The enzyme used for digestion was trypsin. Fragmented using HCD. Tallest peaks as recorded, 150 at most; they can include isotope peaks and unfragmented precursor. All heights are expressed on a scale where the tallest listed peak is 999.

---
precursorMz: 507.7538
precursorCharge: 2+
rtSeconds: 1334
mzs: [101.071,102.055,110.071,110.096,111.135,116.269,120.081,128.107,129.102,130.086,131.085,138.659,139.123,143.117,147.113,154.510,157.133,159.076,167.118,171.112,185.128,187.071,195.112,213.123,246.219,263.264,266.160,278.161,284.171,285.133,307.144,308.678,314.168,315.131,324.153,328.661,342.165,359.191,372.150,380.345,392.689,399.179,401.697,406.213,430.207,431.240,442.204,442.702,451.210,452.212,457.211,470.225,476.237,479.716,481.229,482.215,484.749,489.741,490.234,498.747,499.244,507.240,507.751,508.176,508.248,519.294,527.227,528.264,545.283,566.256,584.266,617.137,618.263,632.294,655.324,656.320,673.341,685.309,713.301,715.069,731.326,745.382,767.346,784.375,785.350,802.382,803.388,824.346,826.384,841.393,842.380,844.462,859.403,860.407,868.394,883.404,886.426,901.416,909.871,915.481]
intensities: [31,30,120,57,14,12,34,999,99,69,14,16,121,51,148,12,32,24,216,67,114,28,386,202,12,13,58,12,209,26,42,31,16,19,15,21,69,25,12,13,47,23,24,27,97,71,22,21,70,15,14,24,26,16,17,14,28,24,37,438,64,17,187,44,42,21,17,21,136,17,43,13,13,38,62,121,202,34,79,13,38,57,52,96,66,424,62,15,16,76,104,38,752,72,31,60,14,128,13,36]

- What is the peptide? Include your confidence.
  [+42.0106]-LGEQNFHK
Confidence in the match: confident, 99%

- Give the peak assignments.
  immonium Q (101.071); immonium E (102.055); immonium H (110.071); immonium F (120.081); a1 (128.107); y1-H2O (129.102); y1-NH3 (130.086); y1 (147.113); GE-CO internal (159.076); a2 (185.128); GE internal (187.071); b2-H2O (195.112); b2 (213.123); y2-H2O (266.160); y2 (284.171); FH internal (285.133); a3 (314.168); GEQ internal (315.131); b3-H2O (324.153); y5-NH3^2+ (328.661); b3 (342.165); EQN internal (372.150); y6-H2O^2+ (392.689); NFH internal (399.179); y6^2+ (401.697); y7^2+ (430.207); y3 (431.240); b4 (470.225); precursor-H2O^2+ (498.747); precursor^2+ (507.751); precursor^2+ isotope (508.248); y4 (545.283); b5-H2O (566.256); b5 (584.266); y5-NH3 (656.320); y5 (673.341); y6-H2O (784.375); y6-NH3 (785.350); y6 (802.382); y6 isotope (803.388); y7-H2O (841.393); y7-NH3 (842.380); y7 (859.403); y7 isotope (860.407); b7 (868.394)

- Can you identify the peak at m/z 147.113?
  The ion y1 gives the peak at m/z 147.113; it corresponds to the last residue (K), charge 1+.

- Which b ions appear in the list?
  b2, b3, b4, b5 and b7.

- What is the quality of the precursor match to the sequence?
  Using the theoretical m/z of 507.7538, one obtains an error of 0.0 ppm.